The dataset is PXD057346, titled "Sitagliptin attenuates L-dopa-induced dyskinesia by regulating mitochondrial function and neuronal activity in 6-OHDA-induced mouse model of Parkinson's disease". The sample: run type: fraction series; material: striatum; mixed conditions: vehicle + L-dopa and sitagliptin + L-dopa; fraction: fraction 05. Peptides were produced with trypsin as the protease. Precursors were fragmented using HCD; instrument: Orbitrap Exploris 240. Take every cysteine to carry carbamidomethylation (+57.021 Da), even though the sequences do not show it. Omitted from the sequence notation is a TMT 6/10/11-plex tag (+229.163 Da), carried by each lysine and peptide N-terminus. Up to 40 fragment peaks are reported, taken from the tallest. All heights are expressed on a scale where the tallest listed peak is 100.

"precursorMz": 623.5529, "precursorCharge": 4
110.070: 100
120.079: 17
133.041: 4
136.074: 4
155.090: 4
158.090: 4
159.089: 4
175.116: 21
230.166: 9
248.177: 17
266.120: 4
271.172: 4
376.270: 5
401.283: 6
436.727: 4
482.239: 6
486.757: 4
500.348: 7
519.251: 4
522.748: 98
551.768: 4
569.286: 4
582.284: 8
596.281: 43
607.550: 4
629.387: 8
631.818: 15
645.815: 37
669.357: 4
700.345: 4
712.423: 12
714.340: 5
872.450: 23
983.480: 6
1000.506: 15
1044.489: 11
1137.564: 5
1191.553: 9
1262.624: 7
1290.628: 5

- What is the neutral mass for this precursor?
  It comes to 2490.182 Da, via (m/z − 1.00728) × 4.

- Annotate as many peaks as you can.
  110.07 = immonium H | 120.08 = immonium F | 133.04 = immonium C(cam) | 158.09 = y1-NH3 | 159.09 = immonium W | 175.12 = y1 | 230.17 = tag ion | 266.12 = internal HQ | 271.17 = y2-NH3 | 401.28 = y3 | 436.73 = b6²⁺ | 500.35 = y4 | 519.25 = b12³⁺ | 522.75 = b8²⁺ | 596.28 = b9²⁺ | 607.55 = parent-CH4SO⁴⁺ | 629.39 = y5 | 645.82 = b10²⁺ | 669.36 = b4-NH3 | 712.42 = y6-CH4SO | 714.34 = b11²⁺ | 872.45 = b6 | 1000.51 = y8-CH4SO | 1044.49 = b8 | 1137.56 = y9-CH4SO | 1191.55 = b9 | 1262.62 = a10 | 1290.63 = b10

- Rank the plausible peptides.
  1. GRGWGEGDFVHQCM[+15.9949]EVLLR, 99%

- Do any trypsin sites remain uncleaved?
  n = 1; after R2.

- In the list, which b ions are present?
  b6, b8, b9, b10, b11 and b12.

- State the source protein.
  EPM2A-interacting protein 1 (Epm2aip1, Q8VEH5), residues 113 to 131.